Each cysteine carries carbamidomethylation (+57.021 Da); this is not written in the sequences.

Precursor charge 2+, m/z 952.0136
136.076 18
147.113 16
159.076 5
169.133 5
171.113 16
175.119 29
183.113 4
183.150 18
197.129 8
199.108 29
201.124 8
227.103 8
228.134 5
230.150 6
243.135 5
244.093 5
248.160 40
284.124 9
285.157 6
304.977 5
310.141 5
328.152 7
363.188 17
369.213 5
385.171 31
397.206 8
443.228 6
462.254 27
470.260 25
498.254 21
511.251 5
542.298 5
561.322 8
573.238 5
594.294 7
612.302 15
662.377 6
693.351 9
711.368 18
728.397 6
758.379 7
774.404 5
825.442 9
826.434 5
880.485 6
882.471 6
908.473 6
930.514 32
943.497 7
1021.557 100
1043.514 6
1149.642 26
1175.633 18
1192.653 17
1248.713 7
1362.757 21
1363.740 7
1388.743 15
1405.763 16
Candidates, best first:
1. TPEGINVK[Carbamyl]PVYTVVDTK	0.90
Precursor mass error: +1.5 ppm | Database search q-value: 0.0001 | Protein: methylmalonyl-CoA mutase (DPMN_058799, A0A9D4C2V9) | Taxon: Dreissena polymorpha | Measured neutral mass: 1902.013 Da | Order not fixed by the main ion series: T1-P2, P9-V10
Assignments:
136.076  immonium Y
147.113  y_1
169.133  internal-PV-CO
171.113  a_2
183.113  internal-TV-H2O
197.129  internal-PV
199.108  b_2
201.124  internal-TV
227.103  internal-PE
228.134  internal-IN
230.150  y_2-H2O
248.160  y_2
284.124  internal-PEG
285.157  internal-GIN
310.141  b_3-H2O
328.152  b_3
363.188  y_3
385.171  b_4
397.206  internal-PEGI
462.254  y_4
470.260  a_5
498.254  b_5
511.251  internal-PEGIN
561.322  y_5
594.294  b_6-H2O
612.302  b_6
662.377  y_6
693.351  b_7-H2O
711.368  b_7
825.442  y_7
882.471  b_8
943.497  p-NH3++
1021.557  y_9
1175.633  y_10-NH3
1192.653  y_10
1388.743  y_12-NH3
1405.763  y_12

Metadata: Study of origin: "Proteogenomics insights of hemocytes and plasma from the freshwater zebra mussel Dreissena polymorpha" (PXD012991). Sample origin: Dreissena polymorpha. Enzymatic digestion was performed using trypsin. Analysis was carried out on Q Exactive.